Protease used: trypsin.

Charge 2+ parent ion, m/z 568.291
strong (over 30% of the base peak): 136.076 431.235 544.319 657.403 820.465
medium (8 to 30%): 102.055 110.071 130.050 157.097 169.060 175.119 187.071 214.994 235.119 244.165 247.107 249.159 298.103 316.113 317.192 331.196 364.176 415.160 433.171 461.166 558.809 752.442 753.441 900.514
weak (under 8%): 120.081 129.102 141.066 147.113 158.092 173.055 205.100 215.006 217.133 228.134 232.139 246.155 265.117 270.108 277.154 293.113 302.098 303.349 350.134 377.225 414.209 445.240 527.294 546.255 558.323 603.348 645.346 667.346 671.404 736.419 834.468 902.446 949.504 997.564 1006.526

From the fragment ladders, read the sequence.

The neutral mass of the precursor (m/z 568.291, 2+) is 1134.567 Da.

y ladder, starting at 19.018 for water plus a proton, read from the C-terminus:
y1 175.119: +156.101 = R
y2 246.155: +71.036 = A
y3 317.192: +71.037 = A
y4 431.235: +114.043 = N
y5 544.319: +113.084 = L/I
y6 657.403: +113.084 = L/I
y7 820.465: +163.062 = Y
y8 949.504: +129.039 = E
y9 1006.526: +57.022 = G
Difference between MH+ and the last y ion: 129.05 = E

b ions, from the N-terminus, starting at a proton (1.007):
b ion 187.071: +186.064 = tentatively W, or A + D, or E + G, order unknown
b ion 316.113: +129.042 = E

The matching sequence is EGEYILNAAR, which has a calculated mass of 1134.567 Da. The steps do not tell L from I, so the letters chosen there are not shown by the ladders.

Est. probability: 0.99
Peak labels: 102.06 a1, 136.08 immonium Y, 158.09 y1-NH3, 169.06 b2-H2O, 175.12 y1, 187.07 b2, 228.13 LN internal, 246.16 y2, 249.16 YI-CO internal, 265.12 EY-CO internal, 277.15 YI internal, 293.11 EY internal, 298.10 b3-H2O, 316.11 b3, 317.19 y3, 350.13 GEY internal, 414.21 y4-NH3, 431.24 y4, 461.17 b4-H2O, 527.29 y5-NH3, 544.32 y5, 657.40 y6, 820.47 y7, 949.50 y8, 1006.53 y9